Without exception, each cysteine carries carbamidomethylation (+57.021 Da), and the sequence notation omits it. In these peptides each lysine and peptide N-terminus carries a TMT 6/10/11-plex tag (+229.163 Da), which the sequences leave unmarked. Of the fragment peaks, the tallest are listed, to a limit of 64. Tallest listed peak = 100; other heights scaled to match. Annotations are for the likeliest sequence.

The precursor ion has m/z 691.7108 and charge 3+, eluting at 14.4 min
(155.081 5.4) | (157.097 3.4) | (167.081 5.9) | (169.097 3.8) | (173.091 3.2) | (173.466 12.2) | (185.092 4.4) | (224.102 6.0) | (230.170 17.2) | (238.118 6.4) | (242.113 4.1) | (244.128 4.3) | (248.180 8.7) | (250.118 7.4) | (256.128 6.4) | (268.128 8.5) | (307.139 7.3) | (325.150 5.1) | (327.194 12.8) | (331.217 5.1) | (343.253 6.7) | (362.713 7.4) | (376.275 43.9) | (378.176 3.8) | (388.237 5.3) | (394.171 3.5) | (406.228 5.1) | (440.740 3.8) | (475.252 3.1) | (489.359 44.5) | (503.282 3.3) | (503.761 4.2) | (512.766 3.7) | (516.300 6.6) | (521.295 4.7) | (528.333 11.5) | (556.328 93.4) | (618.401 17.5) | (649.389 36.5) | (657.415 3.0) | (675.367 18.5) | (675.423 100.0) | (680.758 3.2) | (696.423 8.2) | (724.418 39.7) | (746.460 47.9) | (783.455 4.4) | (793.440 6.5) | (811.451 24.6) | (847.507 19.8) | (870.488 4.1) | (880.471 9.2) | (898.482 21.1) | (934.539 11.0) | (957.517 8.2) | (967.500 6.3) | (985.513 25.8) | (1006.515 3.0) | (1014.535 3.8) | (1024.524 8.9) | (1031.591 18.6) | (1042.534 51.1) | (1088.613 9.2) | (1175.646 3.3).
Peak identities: y1 = 376.28 | y2 = 489.36 | y3 = 618.40 | y4 = 675.42 | y5 = 746.46 | y6 = 847.51 | y7 = 934.54 | y8 = 1031.59 | y8++ = 516.30 | y9 = 1088.61 | y10 = 1175.65 | b1 = 331.22 | b2 = 388.24 | b4 = 556.33 | b6 = 724.42 | b7 = 811.45 | b8 = 898.48 | b9 = 985.51 | b10 = 1042.53 | y4-H2O = 657.42 | b7-H2O = 793.44 | b8-H2O = 880.47 | b9-H2O = 967.50 | b10-H2O = 1024.52 | a4 = 528.33 | a6 = 696.42 | a7 = 783.46 | a8 = 870.49 | a9 = 957.52 | a10 = 1014.54 | internal-GP = 155.08 | internal-PS-CO = 157.10 | internal-PS-H2O = 167.08 | internal-PA = 169.10 | internal-TA = 173.09 | internal-PS = 185.09 | internal-SGP-H2O = 224.10 | internal-PAS-H2O = 238.12 | internal-SGP = 242.11 | internal-PAS = 256.13 | cleaved tag = 230.17
First choice: TGPAPASSSGPSTAGELK
Probability: 0.99
Molecular formula: C83[13C]8H151N21[15N]2O31; Mass error: -2.4 ppm; Protein match: Uncharacterized protein (CTHT_0004500, G0RXW2); Residues: 858-875; Protein's organism: Chaetomium thermophilum; Observed mass: 2072.111 Da; Residues the ladder does not order: P3-A4, P5-A6

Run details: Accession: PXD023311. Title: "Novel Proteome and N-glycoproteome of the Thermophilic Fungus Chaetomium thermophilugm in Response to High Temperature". Source species: Thermochaetoides thermophila. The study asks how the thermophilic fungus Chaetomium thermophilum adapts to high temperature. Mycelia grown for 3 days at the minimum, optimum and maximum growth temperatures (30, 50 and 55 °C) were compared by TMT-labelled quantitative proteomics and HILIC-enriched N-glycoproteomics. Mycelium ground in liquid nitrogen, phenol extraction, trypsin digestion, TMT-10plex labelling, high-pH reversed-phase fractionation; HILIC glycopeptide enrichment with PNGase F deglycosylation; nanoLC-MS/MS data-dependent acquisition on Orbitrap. Sample details: strain: CGMCC 3.17990; material: mycelium; medium: CCM medium; time: 3 days growth; temperature: 30, 50 and 55 °C mixed in one TMT set; fraction: 18. The proteins were cleaved with trypsin. Spectra were acquired by HCD fragmentation; the instrument was Q Exactive Plus.